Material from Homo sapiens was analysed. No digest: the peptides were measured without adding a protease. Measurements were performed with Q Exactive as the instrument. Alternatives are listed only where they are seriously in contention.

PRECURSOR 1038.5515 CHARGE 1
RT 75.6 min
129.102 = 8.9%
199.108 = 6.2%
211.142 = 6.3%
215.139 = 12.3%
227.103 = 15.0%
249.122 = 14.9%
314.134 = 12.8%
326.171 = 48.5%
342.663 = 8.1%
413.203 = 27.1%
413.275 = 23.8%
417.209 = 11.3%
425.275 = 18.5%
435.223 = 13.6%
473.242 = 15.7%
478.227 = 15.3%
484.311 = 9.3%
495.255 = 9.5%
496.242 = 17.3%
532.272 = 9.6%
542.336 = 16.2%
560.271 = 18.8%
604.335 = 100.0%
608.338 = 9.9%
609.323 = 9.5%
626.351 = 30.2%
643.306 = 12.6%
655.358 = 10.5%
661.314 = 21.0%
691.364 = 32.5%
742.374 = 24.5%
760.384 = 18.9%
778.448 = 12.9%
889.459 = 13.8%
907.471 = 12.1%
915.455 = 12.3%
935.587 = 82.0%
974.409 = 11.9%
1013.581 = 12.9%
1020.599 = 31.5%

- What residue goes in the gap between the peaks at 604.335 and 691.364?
  Gap 87.029: serine (S), residue mass 87.032.

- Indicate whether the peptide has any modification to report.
  No, none to report.

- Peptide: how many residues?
  The peptide is 9 residues long.

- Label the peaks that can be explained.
  y5+: 604.34
y6+: 691.36
b2+: 249.12
b4+: 435.22
b5+: 532.27
b6+: 661.31
b7+: 760.38
b4-H2O+: 417.21
b6-H2O+: 643.31
b7-H2O+: 742.37
int. SPE: 314.13
int. PEV: 326.17
int. VSPE: 413.20

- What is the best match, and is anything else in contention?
  TFVSPEVFL
Conf.: 0.99

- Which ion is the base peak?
  m/z 604.335 = y5+; the last 5 residues (PEVFL), charge 1+.

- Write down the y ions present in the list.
  y5 and y6.

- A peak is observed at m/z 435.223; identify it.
  The signal at m/z 435.223 corresponds to b4+, namely the first 4 residues (TFVS), charge 1+.

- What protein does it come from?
  Dynein axonemal assembly factor 5 (DNAAF5, Q86Y56), residues 429 to 437.